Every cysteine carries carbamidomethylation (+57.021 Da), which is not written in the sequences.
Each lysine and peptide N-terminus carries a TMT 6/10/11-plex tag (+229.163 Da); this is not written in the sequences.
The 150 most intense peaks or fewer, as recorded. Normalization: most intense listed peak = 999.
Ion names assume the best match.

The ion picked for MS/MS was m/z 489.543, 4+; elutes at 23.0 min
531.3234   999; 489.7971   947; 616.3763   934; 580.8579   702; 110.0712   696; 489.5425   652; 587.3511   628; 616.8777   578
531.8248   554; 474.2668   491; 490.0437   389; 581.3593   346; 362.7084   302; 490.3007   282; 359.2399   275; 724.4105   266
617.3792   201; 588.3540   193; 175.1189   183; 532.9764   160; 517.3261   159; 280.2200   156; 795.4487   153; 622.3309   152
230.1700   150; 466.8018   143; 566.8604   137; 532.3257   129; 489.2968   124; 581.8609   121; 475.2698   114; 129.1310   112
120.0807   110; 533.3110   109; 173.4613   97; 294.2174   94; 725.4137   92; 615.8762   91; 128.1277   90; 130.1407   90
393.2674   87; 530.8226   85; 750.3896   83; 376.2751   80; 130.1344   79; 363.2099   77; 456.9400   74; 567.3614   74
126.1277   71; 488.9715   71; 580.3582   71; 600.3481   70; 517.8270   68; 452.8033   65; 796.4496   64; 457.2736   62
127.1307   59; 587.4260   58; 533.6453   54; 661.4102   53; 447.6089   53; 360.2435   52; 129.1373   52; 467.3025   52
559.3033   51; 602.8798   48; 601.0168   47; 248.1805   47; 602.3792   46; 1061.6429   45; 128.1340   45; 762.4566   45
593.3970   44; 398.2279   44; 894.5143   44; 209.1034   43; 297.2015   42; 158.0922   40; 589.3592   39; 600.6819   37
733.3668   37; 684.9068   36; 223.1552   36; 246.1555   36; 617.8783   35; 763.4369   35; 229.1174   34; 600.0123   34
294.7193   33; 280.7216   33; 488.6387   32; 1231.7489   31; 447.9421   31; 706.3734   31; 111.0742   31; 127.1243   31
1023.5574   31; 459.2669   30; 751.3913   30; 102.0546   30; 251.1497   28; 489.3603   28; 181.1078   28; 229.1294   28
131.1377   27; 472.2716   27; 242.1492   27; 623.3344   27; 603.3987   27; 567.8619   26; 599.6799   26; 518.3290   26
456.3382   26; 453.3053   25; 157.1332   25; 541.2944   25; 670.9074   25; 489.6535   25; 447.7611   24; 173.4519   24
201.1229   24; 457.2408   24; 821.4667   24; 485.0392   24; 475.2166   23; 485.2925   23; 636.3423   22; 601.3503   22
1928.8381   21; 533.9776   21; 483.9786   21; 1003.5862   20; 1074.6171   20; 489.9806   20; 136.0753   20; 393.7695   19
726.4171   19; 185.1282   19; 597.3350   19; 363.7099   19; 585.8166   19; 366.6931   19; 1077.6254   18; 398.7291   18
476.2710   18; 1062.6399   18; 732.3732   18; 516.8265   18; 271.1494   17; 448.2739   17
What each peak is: y1 at 175.1189; y2 at 246.1555; y3 at 359.2399; y4 at 474.2668; y5 at 587.3511; y6 at 724.4105; y6^2 at 362.7084; y7 at 795.4487; y7^2 at 398.2279; y8 at 894.5143; y8^2 at 447.7611; y9 at 1023.5574; y10^2 at 585.8166; y11^2 at 636.3423; b1 at 587.4260; b1^2 at 294.2174; b3^2 at 393.2674; b4^2 at 466.8018; b5 at 1061.6429; b5^2 at 531.3234; b6^2 at 580.8579; b7 at 1231.7489; b7^2 at 616.3763; b8^2 at 684.9068; b8^3 at 456.9400; b10^3 at 532.9764; y1-NH3 at 158.0922; y2-NH3 at 229.1294; y4-NH3 at 457.2408; p-H2O^4 at 485.0392; p^4 at 489.5425; internal LA-CO at 157.1332; internal AH-CO at 181.1078; internal LA at 185.1282; internal EV-CO at 201.1229; internal AH at 209.1034; internal HL-CO at 223.1552; internal EV at 229.1174; internal HL at 251.1497; internal PTFE at 475.2166; imm(E) at 102.0546; imm(H) at 110.0712; imm(F) at 120.0807; intact tag at 230.1700; reporter at 126.1277; reporter at 127.1243; reporter at 127.1307; reporter at 128.1277; reporter at 128.1340; reporter at 129.1310; reporter at 129.1373; reporter at 130.1344; reporter at 130.1407; reporter at 131.1377; imm(H) M+1 at 111.0742; b1^2 M+1 at 294.7193; y3 M+1 at 360.2435; y6^2 M+1 at 363.2099; y6^2 M+2 at 363.7099; b3^2 M+1 at 393.7695; y7^2 M+1 at 398.7291; b8^3 M+1 at 457.2736; b4^2 M+1 at 467.3025; y4 M+1 at 475.2698; y4 M+2 at 476.2710; p-H2O^4 M+1 at 485.2925; p^4 M+1 at 489.7971; p^4 M+2 at 490.0437; b5^2 M+1 at 531.8248; b5^2 M+2 at 532.3257; b10^3 M+1 at 533.3110; b10^3 M+2 at 533.6453; b10^3 M+3 at 533.9776; b6^2 M+1 at 581.3593; b6^2 M+2 at 581.8609; y5 M+1 at 588.3540; y5 M+2 at 589.3592; b7^2 M+1 at 616.8777; b7^2 M+2 at 617.3792; b7^2 M+3 at 617.8783; y6 M+1 at 725.4137; y6 M+2 at 726.4171; y7 M+1 at 796.4496; b5 M+1 at 1062.6399
First choice: KPTFEVAHLDLAR
Match confidence: 99%
PTMs: only the fixed ones
Calculated mass: 1954.1406 Da
Matched intensity: 80%
Source protein: Antiviral innate immune response effector IFIT1 (IFIT1, P09914)
Position in protein: 336-348
Taxon: Homo sapiens
Order taken from the database: none

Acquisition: This sample is of Homo sapiens origin. Experimental condition: material: sperm from semen; clinical group: normal. Cleaved with trypsin. The instrument in this experiment was Orbitrap Fusion; ions were fragmented by HCD.